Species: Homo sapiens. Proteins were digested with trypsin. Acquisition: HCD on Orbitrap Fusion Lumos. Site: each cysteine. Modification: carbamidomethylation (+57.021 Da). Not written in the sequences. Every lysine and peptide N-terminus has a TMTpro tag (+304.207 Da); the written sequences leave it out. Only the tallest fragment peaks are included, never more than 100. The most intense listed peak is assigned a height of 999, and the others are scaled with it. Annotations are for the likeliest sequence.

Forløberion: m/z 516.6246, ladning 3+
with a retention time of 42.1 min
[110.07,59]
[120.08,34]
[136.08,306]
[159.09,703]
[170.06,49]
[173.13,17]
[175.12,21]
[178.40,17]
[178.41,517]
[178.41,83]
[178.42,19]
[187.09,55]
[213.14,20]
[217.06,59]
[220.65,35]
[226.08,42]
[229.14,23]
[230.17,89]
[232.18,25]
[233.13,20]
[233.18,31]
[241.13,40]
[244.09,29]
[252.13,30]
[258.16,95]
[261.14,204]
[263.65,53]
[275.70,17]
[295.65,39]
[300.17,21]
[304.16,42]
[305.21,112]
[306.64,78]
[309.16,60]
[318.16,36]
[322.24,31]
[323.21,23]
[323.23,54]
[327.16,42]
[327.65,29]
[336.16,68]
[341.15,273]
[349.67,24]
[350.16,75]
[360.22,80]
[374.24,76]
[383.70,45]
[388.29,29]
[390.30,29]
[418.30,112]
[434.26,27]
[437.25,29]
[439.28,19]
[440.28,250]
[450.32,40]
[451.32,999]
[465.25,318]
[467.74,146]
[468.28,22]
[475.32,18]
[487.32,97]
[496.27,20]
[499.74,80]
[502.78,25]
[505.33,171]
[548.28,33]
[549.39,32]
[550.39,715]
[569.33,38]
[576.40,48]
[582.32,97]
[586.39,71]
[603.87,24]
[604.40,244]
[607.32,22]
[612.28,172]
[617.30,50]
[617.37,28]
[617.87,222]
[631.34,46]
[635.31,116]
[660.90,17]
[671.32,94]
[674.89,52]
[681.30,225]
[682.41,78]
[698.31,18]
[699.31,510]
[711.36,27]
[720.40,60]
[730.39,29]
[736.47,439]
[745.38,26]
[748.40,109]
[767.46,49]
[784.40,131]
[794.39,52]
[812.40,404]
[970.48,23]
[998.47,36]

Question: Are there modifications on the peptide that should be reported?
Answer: Yes, the peptide has oxidation on M2.

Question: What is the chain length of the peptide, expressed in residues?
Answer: Residues: 7.

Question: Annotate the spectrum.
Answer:
y1	451.32
y2	550.39
y2++	275.70
y3	736.47
b1	465.25
b2	612.28
b3	699.31
b4	812.40
b5	998.47
y3-NH3++	360.22
b2-CH4SO	548.28
b3-CH4SO	635.31
b3-H2O	681.30
b4-CH4SO	748.40
b4-H2O	794.39
a1	437.25
a3	671.32
a4	784.40
a5	970.48
internal-LW	300.17
immonium W	159.09
intact tag	305.21

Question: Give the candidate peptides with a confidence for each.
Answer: CM(+15.99)SLWVK (confident)

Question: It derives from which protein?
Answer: RING-box protein 2 (RNF7, Q9UBF6), residues 88 to 94.

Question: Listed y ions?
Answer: y1, y2 and y3.

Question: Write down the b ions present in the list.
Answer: b1, b2, b3, b4 and b5.